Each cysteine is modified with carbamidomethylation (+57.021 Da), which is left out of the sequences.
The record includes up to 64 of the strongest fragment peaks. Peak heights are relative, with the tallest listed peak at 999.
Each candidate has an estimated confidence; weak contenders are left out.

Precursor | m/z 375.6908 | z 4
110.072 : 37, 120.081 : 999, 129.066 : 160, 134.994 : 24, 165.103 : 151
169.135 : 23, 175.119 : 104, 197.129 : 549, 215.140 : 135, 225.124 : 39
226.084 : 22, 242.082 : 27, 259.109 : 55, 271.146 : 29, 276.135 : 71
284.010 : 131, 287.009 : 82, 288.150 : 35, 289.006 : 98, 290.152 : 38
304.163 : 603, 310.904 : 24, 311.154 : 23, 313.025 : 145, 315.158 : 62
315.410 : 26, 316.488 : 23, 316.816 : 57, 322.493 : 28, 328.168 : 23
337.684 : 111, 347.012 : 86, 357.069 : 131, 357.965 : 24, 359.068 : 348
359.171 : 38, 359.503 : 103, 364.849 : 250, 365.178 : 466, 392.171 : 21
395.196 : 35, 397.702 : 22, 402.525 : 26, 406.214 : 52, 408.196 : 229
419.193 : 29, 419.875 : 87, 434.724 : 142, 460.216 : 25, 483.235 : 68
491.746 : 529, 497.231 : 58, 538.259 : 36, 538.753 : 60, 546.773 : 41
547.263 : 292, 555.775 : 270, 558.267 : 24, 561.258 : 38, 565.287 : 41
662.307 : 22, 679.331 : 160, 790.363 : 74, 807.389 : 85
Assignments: y1 175.119 | y2 304.163 | y3 419.193 | y4++ 288.150 | y5++ 337.684 | y6++ 406.214 | y6+++ 271.146 | y7++ 434.724 | y7+++ 290.152 | y8++ 491.746 | y8+++ 328.168 | y9++ 555.775 | y10+++ 419.875 | y10++++ 315.158 | y4-NH3 558.267 | y6-NH3++ 397.702 | y8-NH3++ 483.235 | y9-H2O++ 546.773 | y9-NH3++ 547.263 | b2-H2O 225.124 | a2 215.140 | internal FQ 276.135 | immonium H 110.072 | immonium F 120.081 | y10++++ iso1 315.410
Leading candidate: EIFQNGHVRDER
Estimated probability: 0.99
Other candidates: nothing close
Mods: none | Chemical formula: C63H98N22O21 | Intensity explained: 49% | Source protein: Tryptophan 2,3-dioxygenase (TDO2, P48775) | Residues: 95-106 | Taxon: Homo sapiens | Residues whose order the peaks leave open: E1-I2

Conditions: The biological source of the sample is Homo sapiens. Digestion was done with trypsin. Fragmentation mode: HCD.